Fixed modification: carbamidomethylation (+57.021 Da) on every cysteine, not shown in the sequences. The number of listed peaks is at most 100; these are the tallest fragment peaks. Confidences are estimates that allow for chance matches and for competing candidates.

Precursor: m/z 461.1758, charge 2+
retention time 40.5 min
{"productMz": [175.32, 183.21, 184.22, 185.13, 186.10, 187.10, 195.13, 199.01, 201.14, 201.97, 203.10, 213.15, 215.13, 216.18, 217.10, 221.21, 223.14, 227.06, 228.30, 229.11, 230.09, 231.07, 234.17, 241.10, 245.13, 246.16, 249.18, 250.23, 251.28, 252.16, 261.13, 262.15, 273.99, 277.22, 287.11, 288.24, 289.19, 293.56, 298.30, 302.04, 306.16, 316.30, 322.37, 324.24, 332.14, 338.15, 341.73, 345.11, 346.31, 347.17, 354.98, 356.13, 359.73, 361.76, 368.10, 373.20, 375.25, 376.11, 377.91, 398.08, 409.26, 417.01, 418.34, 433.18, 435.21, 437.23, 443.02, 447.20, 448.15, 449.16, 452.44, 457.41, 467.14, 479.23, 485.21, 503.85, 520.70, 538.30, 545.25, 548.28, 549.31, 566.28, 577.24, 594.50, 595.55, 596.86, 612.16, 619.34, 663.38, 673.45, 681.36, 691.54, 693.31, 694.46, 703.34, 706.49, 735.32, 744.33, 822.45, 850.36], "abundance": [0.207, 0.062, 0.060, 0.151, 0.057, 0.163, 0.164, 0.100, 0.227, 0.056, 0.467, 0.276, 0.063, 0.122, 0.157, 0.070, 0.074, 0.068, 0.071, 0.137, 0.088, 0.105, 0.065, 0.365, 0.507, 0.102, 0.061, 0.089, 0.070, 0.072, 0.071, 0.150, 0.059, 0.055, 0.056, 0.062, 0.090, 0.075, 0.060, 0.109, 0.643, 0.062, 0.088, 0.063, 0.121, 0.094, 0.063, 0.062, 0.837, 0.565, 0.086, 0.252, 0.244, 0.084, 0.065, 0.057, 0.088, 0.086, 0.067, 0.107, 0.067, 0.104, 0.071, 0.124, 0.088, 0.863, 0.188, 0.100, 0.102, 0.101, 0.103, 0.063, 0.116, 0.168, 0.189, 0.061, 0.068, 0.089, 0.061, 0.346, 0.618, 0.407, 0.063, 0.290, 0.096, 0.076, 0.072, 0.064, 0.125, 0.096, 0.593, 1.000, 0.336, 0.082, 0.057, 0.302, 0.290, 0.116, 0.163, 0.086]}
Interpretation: (-17.03)-QEDEMMR, very high
Molecular formula: C35H56N10O15S2 | Calculated monoisotopic mass: 920.3368 Da | Error: +0.3 ppm | Share of listed intensity explained: 25% | Bonds covered: 4 of 6 | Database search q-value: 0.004 | From protein: Actin-related protein 2/3 complex subunit 3 (Arpc3, Q9JM76) | Residues: 124-130 | Organism: Mus musculus | Neutral mass: 920.337 Da
Peak identities: 306.16 is y2 +MR | 437.23 is y3 +M | 566.28 is y4 +E | 681.36 is y5 +D | 241.10 is b2 +(-17.03)-QE | 356.13 is b3 +D | 485.21 is b4 +E | 288.24 is y2-H2O | 289.19 is y2-NH3 | 223.14 is b2-H2O | 338.15 is b3-H2O | 467.14 is b4-H2O | 213.15 is a2 | 452.44 is prec-H2O²⁺

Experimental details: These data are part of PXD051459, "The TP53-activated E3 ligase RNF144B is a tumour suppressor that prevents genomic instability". The sample analysed here came from Mus musculus. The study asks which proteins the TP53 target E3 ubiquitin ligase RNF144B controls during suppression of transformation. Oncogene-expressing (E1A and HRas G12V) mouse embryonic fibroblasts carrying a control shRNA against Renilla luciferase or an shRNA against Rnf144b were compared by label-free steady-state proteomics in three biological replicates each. Recorded for this sample: material: oncogene-expressing (E1A, HRas G12V) mouse embryonic fibroblasts; genotype: control shRNA (Renilla); medium: DMEM with 10% FBS. Enzyme used for proteolysis: trypsin. Mass spectrometer: Orbitrap Eclipse. Fragmentation method: HCD. Fragment tolerance: 0.5 m/z.